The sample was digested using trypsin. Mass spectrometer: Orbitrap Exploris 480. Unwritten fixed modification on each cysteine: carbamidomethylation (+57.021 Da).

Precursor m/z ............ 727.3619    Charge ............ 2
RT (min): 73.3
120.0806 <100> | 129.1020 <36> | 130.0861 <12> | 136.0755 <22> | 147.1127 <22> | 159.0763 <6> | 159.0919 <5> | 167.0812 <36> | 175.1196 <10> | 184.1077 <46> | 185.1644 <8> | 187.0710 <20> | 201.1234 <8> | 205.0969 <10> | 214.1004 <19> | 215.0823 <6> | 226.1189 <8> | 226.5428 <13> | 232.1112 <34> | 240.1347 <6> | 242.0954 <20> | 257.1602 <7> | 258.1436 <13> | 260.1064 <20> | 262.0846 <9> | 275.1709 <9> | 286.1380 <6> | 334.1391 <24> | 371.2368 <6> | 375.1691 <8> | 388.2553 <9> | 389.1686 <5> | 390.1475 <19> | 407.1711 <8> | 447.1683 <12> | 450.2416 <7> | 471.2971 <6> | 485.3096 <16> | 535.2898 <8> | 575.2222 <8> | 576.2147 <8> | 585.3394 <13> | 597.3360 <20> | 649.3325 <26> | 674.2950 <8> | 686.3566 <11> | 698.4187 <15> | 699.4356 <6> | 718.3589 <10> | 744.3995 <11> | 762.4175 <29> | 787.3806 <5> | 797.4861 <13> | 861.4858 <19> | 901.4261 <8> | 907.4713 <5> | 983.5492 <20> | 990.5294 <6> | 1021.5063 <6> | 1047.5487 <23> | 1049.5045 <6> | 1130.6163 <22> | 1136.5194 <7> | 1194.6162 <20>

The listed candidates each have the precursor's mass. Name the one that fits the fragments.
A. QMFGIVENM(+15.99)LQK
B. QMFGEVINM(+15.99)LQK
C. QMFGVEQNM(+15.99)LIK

B (QMFGEVINM(+15.99)LQK). Count of matched b and y ions: 10 for A, 12 for B and 7 for C.

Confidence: near certain, 99%
Ion assignments:
ion	m/z
imm(F)	120.0806
y1-H2O	129.1020
a2	232.1112
y6	762.4175
y5	649.3325
int(FGE)	334.1391
y9	1047.5487
y10-CH4SO	1130.6163
y1	147.1127
int(GE)	187.0710
y10	1194.6162
y9-CH4SO	983.5492
b2	260.1064
b2-H2O	242.0954
y7	861.4858
b3-NH3	390.1475
y6-CH4SO	698.4187
y7-CH4SO	797.4861
y2-NH3	258.1436
y1-NH3	130.0861
b4-NH3	447.1683
prec-H2O++	718.3589
int(FG)	205.0969
y2	275.1709
y3	388.2553
int(NM(+15.99))	262.0846
b5-NH3	576.2147
b3	407.1711
b8-H2O	901.4261
y4	535.2898
b6-H2O	674.2950
int(INM(+15.99))	375.1691
b5-H2O	575.2222
y2-H2O	257.1602
int(GE-CO)	159.0763
y8	990.5294
int(GEV)	286.1380
b7-H2O	787.3806